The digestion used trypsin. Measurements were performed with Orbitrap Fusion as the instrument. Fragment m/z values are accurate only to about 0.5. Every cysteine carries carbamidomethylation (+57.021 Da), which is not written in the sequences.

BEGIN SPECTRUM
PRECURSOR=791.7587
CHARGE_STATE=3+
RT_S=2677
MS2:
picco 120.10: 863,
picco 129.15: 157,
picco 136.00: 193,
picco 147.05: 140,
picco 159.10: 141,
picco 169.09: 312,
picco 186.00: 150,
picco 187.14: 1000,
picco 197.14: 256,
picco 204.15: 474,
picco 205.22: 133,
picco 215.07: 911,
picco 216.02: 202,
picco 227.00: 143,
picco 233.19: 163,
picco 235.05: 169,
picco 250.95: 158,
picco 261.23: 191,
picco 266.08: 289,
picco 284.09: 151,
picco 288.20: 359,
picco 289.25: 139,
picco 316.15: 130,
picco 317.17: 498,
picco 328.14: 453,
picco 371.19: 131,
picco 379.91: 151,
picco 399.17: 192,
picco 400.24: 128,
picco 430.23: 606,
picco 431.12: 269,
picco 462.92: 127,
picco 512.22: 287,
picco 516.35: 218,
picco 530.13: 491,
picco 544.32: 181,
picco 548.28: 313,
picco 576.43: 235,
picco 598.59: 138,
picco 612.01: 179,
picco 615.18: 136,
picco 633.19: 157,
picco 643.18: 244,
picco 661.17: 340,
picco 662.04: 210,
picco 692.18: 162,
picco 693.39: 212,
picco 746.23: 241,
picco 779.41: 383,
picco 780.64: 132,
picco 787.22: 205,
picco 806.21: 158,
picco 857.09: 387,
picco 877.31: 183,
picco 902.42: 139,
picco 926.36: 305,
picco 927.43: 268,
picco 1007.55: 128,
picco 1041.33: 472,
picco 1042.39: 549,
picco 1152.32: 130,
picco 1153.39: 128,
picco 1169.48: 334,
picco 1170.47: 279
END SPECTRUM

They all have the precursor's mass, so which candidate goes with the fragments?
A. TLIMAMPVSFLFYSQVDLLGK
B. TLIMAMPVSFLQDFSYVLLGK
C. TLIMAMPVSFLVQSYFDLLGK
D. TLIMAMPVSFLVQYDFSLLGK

Answer: B, TLIMAMPVSFLQDFSYVLLGK. Series b and y, matched ions: 13 for A, 16 for B, 13 for C and 13 for D.

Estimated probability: 0.99
Assignments:
147.05 → y1
204.15 → y2
317.17 → y3
159.10 → y3(2+)
430.23 → y4
692.18 → y6
779.41 → y7
926.36 → y8
1041.33 → y9
1169.48 → y10
857.09 → y15(2+)
215.07 → b2
328.14 → b3
530.13 → b5
661.17 → b6
186.00 → y2-H2O
643.18 → b6-H2O
187.14 → a2
512.22 → b5-H2O or y5-NH3
120.10 → Imm-F
136.00 → Imm-Y
1170.47 → y10 isotope